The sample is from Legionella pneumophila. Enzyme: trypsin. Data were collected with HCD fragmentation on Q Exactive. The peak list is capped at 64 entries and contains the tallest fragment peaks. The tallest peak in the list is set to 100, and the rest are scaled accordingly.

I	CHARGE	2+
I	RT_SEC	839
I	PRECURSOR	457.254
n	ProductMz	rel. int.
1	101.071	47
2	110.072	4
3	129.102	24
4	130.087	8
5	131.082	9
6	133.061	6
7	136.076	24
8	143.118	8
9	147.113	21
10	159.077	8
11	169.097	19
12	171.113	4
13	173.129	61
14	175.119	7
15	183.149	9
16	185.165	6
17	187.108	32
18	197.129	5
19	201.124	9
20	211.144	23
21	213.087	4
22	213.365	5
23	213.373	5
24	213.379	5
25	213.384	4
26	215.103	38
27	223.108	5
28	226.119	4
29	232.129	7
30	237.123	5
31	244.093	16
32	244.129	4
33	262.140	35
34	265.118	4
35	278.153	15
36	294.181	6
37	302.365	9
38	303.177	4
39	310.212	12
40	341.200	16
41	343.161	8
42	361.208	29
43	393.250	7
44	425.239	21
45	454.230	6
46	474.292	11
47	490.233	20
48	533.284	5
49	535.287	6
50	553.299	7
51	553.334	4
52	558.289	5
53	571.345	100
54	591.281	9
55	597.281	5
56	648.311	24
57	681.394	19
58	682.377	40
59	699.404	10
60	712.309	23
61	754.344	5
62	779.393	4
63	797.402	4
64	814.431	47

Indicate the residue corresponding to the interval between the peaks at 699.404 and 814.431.
With a residue mass of 115.027, aspartate (D) matches the gap of 115.027.

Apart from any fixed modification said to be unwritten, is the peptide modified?
No.

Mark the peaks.
imm(Q)	101.071
y1-H2O	129.102
y1-NH3	130.087
y1	147.113
int(PL-CO)	183.149
a2	187.108
int(PL)	211.144
b2	215.103
int(QP)	226.119
int(DQ)	244.093
y2-H2O	244.129
y2	262.140
int(PLV)	310.212
y6-H2O²⁺	341.200
b3	343.161
y3	361.208
int(PLVD)	425.239
int(DQPL)	454.230
y4	474.292
b5-H2O	535.287
b5	553.299
y5-H2O	553.334
y5	571.345
y6-H2O	681.394
y6-NH3	682.377
y6	699.404
y7-NH3	797.402
y7	814.431

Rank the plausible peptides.
VDQPLVDK (confident)

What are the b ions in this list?
b2, b3 and b5.